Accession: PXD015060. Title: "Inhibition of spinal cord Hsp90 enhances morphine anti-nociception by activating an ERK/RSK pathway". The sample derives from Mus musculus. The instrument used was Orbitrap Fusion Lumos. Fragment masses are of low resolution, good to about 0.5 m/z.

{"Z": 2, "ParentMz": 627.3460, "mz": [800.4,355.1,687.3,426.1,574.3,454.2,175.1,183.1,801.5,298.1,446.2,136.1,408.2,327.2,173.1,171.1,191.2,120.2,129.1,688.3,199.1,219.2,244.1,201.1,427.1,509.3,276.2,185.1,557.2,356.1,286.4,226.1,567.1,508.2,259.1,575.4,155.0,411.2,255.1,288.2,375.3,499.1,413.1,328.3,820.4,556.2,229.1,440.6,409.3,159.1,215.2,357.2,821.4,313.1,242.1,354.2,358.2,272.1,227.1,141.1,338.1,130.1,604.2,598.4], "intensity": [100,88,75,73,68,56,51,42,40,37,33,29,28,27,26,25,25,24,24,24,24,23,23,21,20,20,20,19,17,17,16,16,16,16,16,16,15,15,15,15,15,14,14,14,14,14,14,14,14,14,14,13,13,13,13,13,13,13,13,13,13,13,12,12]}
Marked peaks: a2 (155.0), y1 (175.1), b2 (183.1), y2-NH3 (259.1), y2 (276.2), b3 (298.1), a4 (327.2), b4-NH3 (338.1), b4 (355.1), b4 M+1 (356.1), y3 (375.3), a5 (426.1), y4 (446.2), b5 (454.2), y5 (574.3), y5 M+1 (575.4), y6 (687.3), y6 M+1 (688.3), y7 (800.4), y7 M+1 (801.5)
Proposed peptides: {"[-17.0265]-QADGVLLQAVTR": "99%"}
Molecular formula: C54H92N16O18
Calculated monoisotopic mass: 1252.6776 Da
Error: -0.1 ppm
Intensity explained: 52%
Protein's organism: Mus musculus
Precursor neutral mass: 1252.677 Da
Order not fixed by the main ion series: Q1-A2